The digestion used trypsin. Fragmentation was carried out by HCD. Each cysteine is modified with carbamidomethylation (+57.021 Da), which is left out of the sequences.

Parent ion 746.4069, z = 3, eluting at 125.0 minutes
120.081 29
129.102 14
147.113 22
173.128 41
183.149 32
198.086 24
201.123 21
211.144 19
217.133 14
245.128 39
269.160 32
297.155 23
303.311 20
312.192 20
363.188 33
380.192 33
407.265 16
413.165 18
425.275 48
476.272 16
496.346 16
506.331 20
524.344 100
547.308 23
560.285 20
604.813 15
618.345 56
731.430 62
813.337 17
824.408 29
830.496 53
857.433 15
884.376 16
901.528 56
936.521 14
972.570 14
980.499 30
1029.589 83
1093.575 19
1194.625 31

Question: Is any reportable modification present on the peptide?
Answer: None.

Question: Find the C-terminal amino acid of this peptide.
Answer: Lysine (K)

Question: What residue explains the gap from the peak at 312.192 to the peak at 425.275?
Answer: Taking the difference yields 113.083, in agreement with leucine or isoleucine (L/I), residue mass 113.084.

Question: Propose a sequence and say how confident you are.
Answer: PITIVPAEDGSGAGAAVIAALSEK
Match confidence: firm, 99%
Next best: none in contention

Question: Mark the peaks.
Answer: 129.102 is y(1)-H2O+; 147.113 is y(1)+; 173.128 is internal-LS-CO; 183.149 is a(2)+; 201.123 is internal-LS; 211.144 is b(2)+; 312.192 is b(3)+; 363.188 is y(3)+; 407.265 is b(4)-H2O+; 413.165 is internal-PAED; 425.275 is b(4)+; 476.272 is y(4)+; 496.346 is a(5)+; 506.331 is b(5)-H2O+; 524.344 is b(5)+; 547.308 is y(5)+; 618.345 is y(6)+; 731.430 is y(7)+; 830.496 is y(8)+; 857.433 is y(19)++; 901.528 is y(9)+; 972.570 is y(10)+; 1029.589 is y(11)+

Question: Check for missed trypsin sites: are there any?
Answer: No missed cleavages.

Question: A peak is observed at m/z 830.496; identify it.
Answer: The ion observed at m/z 830.496 is y(8)+. It represents the last 8 residues (VIAALSEK), charge 1+.